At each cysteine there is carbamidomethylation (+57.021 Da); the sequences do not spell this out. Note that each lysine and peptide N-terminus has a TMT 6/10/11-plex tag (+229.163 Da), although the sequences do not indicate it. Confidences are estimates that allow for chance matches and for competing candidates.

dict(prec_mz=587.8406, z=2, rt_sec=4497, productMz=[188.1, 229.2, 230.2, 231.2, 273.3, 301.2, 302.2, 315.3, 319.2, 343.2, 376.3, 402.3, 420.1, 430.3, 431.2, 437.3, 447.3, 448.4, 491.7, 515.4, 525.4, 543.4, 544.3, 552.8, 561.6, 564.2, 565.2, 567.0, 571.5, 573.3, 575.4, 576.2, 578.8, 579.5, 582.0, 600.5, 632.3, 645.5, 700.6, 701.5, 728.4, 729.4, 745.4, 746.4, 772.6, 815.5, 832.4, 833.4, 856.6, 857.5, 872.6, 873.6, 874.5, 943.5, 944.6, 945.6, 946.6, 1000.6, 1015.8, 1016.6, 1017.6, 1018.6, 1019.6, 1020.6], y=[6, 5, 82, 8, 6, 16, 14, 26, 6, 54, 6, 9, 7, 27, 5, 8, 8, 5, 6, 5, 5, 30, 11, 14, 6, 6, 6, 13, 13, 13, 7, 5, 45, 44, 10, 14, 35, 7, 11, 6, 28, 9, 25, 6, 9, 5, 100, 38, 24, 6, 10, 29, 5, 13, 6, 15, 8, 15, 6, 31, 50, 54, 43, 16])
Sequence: ISLGQQSGR (prob. 0.99)
Modified residues: only the fixed ones; Explained intensity: 50%; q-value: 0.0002; Protein match: Multiple PDZ domain protein (MPDZ, O75970); Residues: 1099-1107; Measured neutral mass: 1173.667 Da
Fragment assignments:
319.2 y3
447.3 y4
575.4 y5
632.3 y6
745.4 y7
832.4 y8
343.2 b1
430.3 b2
543.4 b3
600.5 b4
728.4 b5
856.6 b6
943.5 b7
1000.6 b8
301.2 y3-H2O
815.5 y8-NH3
525.4 b3-H2O
315.3 a1
402.3 a2
515.4 a3
578.8 p-H2O++
431.2 b2 13C
544.3 b3 13C
729.4 b5 13C
746.4 y7 13C
833.4 y8 13C
857.5 b6 13C
944.6 b7 13C

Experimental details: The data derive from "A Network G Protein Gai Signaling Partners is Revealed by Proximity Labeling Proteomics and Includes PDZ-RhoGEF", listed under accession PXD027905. Sample species: Homo sapiens. Protease for the digest: trypsin. MS2 spectra: CID, acquired on Orbitrap Fusion. The fragment scans are low resolution (about ±0.5 m/z).